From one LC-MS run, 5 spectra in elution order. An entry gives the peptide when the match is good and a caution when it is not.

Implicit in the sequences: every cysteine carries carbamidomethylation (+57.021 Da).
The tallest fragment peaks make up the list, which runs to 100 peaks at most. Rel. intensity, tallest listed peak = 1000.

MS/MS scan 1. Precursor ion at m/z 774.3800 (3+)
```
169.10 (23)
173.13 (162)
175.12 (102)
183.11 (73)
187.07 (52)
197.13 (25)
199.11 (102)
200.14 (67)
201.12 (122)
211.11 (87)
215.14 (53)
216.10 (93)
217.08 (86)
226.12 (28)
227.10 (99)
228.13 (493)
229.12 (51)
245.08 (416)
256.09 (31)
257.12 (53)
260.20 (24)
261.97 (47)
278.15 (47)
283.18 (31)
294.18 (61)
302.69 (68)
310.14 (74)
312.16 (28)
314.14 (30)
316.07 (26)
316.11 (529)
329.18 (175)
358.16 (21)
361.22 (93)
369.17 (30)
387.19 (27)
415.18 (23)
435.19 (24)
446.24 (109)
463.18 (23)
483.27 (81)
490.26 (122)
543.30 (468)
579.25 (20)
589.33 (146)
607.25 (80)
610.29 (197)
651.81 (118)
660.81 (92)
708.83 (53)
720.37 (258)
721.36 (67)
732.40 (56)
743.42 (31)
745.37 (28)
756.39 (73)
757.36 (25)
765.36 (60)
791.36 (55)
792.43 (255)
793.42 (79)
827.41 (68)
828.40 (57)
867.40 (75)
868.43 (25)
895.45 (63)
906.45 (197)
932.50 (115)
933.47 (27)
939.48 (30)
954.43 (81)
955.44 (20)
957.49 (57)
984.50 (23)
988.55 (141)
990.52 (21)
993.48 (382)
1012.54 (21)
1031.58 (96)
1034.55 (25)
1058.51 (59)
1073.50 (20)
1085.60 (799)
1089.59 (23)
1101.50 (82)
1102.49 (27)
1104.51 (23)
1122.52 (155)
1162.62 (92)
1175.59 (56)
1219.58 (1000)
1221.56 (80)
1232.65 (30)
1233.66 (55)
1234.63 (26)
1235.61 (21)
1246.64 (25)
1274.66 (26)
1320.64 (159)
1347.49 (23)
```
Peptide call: SPLFTLN[Deamidated]LNTPESWMVESVR 0.55; else SPLFTLNLN[Deamidated]TPESWMVESVR 0.25; else SLPFTLN[Deamidated]LNTPESWMVESVR 0.05
Precursor neutral mass: 2320.118 Da
What each peak is (top candidate):
m/z 1219.58: y(10)
m/z 993.48: y(8)
m/z 720.37: y(6)
m/z 906.45: y(7)
m/z 610.29: y(10)^2+
m/z 329.18: internal LNT
m/z 1122.52: y(9)
m/z 589.33: y(5)
m/z 490.26: y(4)
m/z 651.81: y(11)-H2O^2+
m/z 175.12: y(1)
m/z 361.22: y(3)
m/z 660.81: y(11)^2+
m/z 756.39: b(7)-H2O
m/z 708.83: y(12)-H2O^2+
m/z 314.14: internal PES
m/z 745.37: y(19)^3+
m/z 1104.51: y(9)-H2O
m/z 984.50: b(9)-NH3
m/z 415.18: internal TPES

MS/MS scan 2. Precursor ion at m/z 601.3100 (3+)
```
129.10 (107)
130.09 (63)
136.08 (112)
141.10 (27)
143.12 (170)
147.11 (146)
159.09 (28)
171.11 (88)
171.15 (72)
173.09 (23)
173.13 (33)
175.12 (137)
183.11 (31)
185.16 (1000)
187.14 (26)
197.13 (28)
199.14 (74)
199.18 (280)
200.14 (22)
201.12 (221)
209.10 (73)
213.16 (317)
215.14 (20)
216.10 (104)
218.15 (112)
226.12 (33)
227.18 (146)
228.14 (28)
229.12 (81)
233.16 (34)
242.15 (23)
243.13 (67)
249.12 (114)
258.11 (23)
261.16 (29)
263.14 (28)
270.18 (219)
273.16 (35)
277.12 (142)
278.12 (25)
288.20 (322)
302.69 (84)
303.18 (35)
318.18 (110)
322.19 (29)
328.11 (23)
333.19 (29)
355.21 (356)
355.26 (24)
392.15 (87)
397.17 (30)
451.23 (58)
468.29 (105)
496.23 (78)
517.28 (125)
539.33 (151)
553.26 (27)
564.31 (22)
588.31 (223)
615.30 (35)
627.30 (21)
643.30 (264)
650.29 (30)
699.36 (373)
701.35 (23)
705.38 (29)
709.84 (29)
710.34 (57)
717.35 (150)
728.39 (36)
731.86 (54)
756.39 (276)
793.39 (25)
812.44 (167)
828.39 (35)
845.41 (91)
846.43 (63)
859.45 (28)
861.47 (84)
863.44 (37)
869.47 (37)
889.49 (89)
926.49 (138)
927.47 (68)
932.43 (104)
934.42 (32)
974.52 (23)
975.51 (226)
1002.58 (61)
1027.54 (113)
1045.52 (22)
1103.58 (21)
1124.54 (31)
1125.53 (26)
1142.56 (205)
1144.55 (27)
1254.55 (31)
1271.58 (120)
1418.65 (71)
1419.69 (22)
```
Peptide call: LVGLFEDTNLCAIHAK selected as M+1 0.90
Monoisotopic mass: 1799.9240 Da; Precursor neutral mass: 1800.908 Da (M+1 peak); Residues whose order the peaks leave open: L1-V2, F5-E6
What each peak is:
m/z 185.16: a(2)
m/z 699.36: y(6)
m/z 355.21: y(3)
m/z 213.16: b(2)
m/z 756.39: b(7)-H2O
m/z 201.12: y(2)-NH3
m/z 270.18: b(3)
m/z 1142.56: y(10)
m/z 143.12: internal GL-CO
m/z 812.44: y(7)
m/z 539.33: y(5)
m/z 147.11: y(1)
m/z 277.12: internal FE
m/z 926.49: y(8)
m/z 249.12: internal FE-CO
m/z 1027.54: y(9)
m/z 218.15: y(2)
m/z 318.18: internal GLF
m/z 129.10: y(1)-H2O
m/z 468.29: y(4)
m/z 216.10: internal TN
m/z 171.11: internal GL
m/z 392.15: internal FED
m/z 209.10: internal HA
m/z 130.09: y(1)-NH3
m/z 710.34: y(12)^2+ isotope
m/z 233.16: internal LF-CO
m/z 1124.54: y(10)-H2O
m/z 261.16: internal LF
m/z 322.19: internal AIH
m/z 709.84: y(12)^2+
m/z 228.14: internal NL
m/z 1125.53: y(10)-NH3
m/z 200.14: y(2)-H2O
m/z 627.30: y(11)-H2O^2+

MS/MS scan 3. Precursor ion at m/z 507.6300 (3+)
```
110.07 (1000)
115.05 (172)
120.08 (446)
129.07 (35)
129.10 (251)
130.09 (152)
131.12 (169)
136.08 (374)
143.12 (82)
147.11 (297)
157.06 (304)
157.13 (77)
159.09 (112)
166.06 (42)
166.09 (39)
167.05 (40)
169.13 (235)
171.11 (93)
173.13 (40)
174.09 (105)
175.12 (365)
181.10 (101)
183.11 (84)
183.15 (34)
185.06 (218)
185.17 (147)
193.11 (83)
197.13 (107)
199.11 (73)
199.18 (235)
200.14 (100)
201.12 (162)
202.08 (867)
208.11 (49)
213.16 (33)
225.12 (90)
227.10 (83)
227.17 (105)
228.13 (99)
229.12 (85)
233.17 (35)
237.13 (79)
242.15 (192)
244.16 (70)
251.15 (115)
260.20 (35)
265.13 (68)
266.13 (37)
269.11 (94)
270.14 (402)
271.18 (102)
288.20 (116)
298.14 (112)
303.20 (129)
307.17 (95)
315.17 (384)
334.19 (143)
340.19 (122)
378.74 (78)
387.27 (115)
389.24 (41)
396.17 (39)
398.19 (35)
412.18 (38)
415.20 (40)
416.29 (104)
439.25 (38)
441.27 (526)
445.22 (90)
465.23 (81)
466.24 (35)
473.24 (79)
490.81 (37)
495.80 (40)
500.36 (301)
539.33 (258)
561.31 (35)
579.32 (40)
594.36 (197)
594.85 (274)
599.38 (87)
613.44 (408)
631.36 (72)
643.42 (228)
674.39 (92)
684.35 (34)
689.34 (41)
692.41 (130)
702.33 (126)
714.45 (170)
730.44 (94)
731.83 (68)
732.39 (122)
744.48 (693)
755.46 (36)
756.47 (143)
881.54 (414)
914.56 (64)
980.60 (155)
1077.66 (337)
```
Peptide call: SNLQPVHMILVLR selected as M+1 0.90
Monoisotopic mass: 1518.8705 Da; Precursor neutral mass: 1519.868 Da (M+1 peak); Residues whose order the peaks leave open: S1-N2
What each peak is:
m/z 110.07: immonium H
m/z 202.08: b(2)
m/z 744.48: y(6)
m/z 441.27: y(7)^2+
m/z 881.54: y(7)
m/z 613.44: y(5)
m/z 315.17: b(3)
m/z 175.12: y(1)
m/z 1077.66: y(9)
m/z 500.36: y(4)
m/z 594.85: y(10)-NH3^2+
m/z 539.33: y(9)^2+
m/z 169.13: internal PV-CO
m/z 199.18: internal IL-CO
m/z 185.06: b(2)-NH3
m/z 242.15: internal LQ
m/z 980.60: y(8)
m/z 185.17: internal LV-CO
m/z 334.19: internal PVH
m/z 288.20: y(2)
m/z 387.27: y(3)
m/z 298.14: b(3)-NH3
m/z 197.13: internal PV
m/z 227.17: internal IL
m/z 174.09: a(2)
m/z 271.18: y(2)-NH3
m/z 200.14: internal NL-CO
m/z 228.13: internal NL
m/z 269.11: internal HM
m/z 445.22: b(8)-H2O^2+
m/z 465.23: internal PVHM
m/z 237.13: internal VH
m/z 490.81: y(8)^2+
m/z 213.16: internal LV

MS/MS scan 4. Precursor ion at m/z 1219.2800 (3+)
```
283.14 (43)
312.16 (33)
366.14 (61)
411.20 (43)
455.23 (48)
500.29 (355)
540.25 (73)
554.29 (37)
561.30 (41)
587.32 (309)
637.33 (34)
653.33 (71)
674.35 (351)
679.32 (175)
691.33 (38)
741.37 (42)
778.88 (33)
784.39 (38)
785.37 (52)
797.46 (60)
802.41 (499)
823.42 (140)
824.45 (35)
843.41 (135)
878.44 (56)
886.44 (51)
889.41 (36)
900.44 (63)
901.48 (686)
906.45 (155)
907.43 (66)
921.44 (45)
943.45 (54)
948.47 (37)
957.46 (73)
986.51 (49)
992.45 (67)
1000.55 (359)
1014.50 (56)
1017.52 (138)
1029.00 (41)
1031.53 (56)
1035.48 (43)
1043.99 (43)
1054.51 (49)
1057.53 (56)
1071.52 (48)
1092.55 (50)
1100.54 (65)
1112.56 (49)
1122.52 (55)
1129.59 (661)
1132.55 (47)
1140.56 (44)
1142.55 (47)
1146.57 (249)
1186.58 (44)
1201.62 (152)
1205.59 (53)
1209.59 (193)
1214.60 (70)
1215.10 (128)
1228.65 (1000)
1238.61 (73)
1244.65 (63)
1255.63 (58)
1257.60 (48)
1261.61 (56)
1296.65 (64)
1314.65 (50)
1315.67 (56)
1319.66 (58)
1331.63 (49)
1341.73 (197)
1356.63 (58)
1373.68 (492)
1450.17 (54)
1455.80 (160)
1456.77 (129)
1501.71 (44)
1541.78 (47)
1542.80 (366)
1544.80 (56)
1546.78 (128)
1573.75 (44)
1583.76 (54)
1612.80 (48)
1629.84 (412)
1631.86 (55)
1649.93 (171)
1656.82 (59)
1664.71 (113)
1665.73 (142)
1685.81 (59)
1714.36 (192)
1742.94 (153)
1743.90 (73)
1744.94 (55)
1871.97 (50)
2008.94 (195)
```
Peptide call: VQPTQQSHPQIEPAN[Deamidated]QELSSNIVEVVQSSPVER 0.80; else VQPTQQSHPQIEPANQ[Deamidated]ELSSNIVEVVQSSPVER 0.10; else VQPTQQSHPQIEPANQELSSNIVEVVQSSPVER selected as M+1 0.10
Precursor neutral mass: 3654.818 Da
What each peak is (top candidate):
m/z 1228.65: y(11)
m/z 901.48: y(8)
m/z 1129.59: y(10)
m/z 802.41: y(7)
m/z 1373.68: b(12)
m/z 1629.84: y(15)
m/z 1542.80: y(14)
m/z 1000.55: y(9)
m/z 500.29: y(4)
m/z 674.35: y(6)
m/z 587.32: y(5)
m/z 1341.73: y(12)
m/z 2008.94: b(18)-H2O
m/z 679.32: internal PTQQSH
m/z 1455.80: y(13)
m/z 906.45: b(8)
m/z 1742.94: y(16)
m/z 1215.10: b(22)^2+ isotope
m/z 957.46: b(17)^2+
m/z 1214.60: b(22)^2+
m/z 1244.65: b(11)
m/z 1656.82: b(15)
m/z 1319.66: b(24)-H2O^2+
m/z 1356.63: b(12)-NH3
m/z 1255.63: b(23)-NH3^2+
m/z 1057.53: b(19)^2+
m/z 1205.59: b(22)-H2O^2+
m/z 785.37: y(7)-NH3
m/z 1871.97: y(17)
m/z 1112.56: y(10)-NH3
m/z 1612.80: y(15)-NH3
m/z 455.23: internal QPTQ
m/z 1541.78: b(14)
m/z 784.39: y(7)-H2O
m/z 554.29: b(5)
m/z 889.41: b(8)-NH3

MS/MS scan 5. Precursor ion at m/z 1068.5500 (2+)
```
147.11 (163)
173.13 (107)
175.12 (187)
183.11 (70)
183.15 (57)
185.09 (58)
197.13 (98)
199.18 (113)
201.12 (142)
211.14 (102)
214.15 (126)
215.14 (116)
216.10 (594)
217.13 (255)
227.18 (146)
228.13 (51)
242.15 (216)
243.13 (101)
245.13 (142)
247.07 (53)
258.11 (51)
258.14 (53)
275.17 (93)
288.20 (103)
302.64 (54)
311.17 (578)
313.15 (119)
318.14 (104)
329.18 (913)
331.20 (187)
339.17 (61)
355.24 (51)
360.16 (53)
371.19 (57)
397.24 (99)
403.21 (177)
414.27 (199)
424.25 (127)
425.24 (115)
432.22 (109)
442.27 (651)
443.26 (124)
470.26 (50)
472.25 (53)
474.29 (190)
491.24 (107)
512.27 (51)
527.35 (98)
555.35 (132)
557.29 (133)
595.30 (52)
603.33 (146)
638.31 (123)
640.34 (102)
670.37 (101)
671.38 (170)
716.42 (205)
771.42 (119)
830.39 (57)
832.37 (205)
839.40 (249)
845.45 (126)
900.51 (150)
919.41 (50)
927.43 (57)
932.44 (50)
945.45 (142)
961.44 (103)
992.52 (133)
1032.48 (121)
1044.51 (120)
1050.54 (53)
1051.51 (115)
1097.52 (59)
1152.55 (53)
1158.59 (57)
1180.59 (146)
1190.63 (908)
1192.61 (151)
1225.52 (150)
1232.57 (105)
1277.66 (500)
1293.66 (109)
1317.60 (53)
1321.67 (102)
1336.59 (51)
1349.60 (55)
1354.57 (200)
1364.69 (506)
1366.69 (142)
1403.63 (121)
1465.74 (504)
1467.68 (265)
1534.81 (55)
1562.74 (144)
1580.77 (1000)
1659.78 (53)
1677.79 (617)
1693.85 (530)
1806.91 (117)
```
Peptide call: ISQLLDTSSPTFELEDLVK selected as M+1 0.90
Monoisotopic mass: 2134.1045 Da; Precursor neutral mass: 2135.085 Da (M+1 peak); Residues whose order the peaks leave open: I1-S2, P10-T11, D16-V18
What each peak is:
m/z 1580.77: y(14)
m/z 329.18: b(3)
m/z 1190.63: y(10)
m/z 442.27: b(4)
m/z 216.10: internal SQ
m/z 311.17: b(3)-H2O
m/z 1693.85: y(15)
m/z 1364.69: y(12)
m/z 1465.74: y(13)
m/z 1277.66: y(11)
m/z 242.15: internal QL
m/z 716.42: y(6)
m/z 414.27: a(4)
m/z 474.29: y(4)
m/z 671.38: b(6) isotope
m/z 147.11: y(1)
m/z 227.18: internal LL
m/z 603.33: y(5)
m/z 1562.74: y(14)-H2O
m/z 201.12: b(2)
m/z 992.52: y(8)
m/z 555.35: b(5)
m/z 424.25: b(4)-H2O
m/z 845.45: y(7)
m/z 214.15: internal QL-CO
m/z 771.42: b(7)
m/z 1806.91: y(16)
m/z 215.14: internal EL-CO
m/z 425.24: b(4)-NH3
m/z 199.18: internal LL-CO
m/z 173.13: a(2)
m/z 243.13: internal EL
m/z 670.37: b(6)
m/z 527.35: a(5)
m/z 183.11: b(2)-H2O
m/z 185.09: internal SP
m/z 355.24: internal QLL
m/z 470.26: internal QLLD

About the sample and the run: The sample comes from Homo sapiens. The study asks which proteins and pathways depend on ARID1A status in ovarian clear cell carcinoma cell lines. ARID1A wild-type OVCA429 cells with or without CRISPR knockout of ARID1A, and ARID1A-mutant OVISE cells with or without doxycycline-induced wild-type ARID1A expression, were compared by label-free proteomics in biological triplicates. How were the ions fragmented? By HCD.